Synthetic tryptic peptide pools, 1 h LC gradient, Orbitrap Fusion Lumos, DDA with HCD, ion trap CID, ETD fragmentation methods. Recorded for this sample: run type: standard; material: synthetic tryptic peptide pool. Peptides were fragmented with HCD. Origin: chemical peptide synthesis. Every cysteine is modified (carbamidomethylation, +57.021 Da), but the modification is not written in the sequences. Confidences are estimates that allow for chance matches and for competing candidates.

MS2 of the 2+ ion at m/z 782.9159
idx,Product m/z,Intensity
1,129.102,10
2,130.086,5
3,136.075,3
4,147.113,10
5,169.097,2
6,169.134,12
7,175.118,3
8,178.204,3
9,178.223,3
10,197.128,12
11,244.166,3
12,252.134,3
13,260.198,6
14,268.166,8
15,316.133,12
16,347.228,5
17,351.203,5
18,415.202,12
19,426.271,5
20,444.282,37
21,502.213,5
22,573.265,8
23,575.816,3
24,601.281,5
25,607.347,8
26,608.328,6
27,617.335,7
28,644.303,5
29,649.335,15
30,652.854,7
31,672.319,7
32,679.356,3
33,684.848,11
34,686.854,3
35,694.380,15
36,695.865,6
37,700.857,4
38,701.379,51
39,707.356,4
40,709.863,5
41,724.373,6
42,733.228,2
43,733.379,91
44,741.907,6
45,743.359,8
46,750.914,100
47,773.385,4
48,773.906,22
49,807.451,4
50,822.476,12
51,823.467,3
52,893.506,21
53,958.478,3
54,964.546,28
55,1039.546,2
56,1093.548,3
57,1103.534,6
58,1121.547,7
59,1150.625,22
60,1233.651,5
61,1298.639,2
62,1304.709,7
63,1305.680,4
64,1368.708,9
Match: VPAM(ox)WAAKSYPSLK (confidence 0.99)
Modified residues: oxidation on M4
Share of listed intensity explained: 91%
Cleavages seen: 13 of 13
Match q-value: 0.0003
Fragment assignments: y1-H2O+ at 129.102, y1-NH3+ at 130.086, immonium Y at 136.075, y1+ at 147.113, internal PA at 169.097, a2+ at 169.134, b2+ at 197.128, y2+ at 260.198, b3+ at 268.166, internal PAM(ox) at 316.133, y3+ at 347.228, b4-CH4SO+ at 351.203, b4+ at 415.202, y4-H2O+ at 426.271, y4+ at 444.282, internal PAM(ox)W at 502.213, y10++ at 575.816, b5+ at 601.281, y5+ at 607.347, b6-CH4SO+ at 608.328, y11-CH4SO++ at 617.335, y11++ at 649.335, y12-CH4SO++ at 652.854, b6+ at 672.319, b7-CH4SO+ at 679.356, y12++ at 684.848, y6+ at 694.380, b13-H2O++ at 700.857, y13-CH4SO++ at 701.379, b13++ at 709.863, y13-H2O++ at 724.373, y13++ at 733.379, b7+ at 743.359, precursor-CH4SO++ at 750.914, precursor-H2O++ at 773.906, b8-CH4SO+ at 807.451, y7+ at 822.476, y7+ isotope at 823.467, y8+ at 893.506, b9+ at 958.478, y9+ at 964.546, a10+ at 1093.548, b10-H2O+ at 1103.534, b10+ at 1121.547, y10+ at 1150.625, y11-CH4SO+ at 1233.651, y12-CH4SO+ at 1304.709, y12+ at 1368.708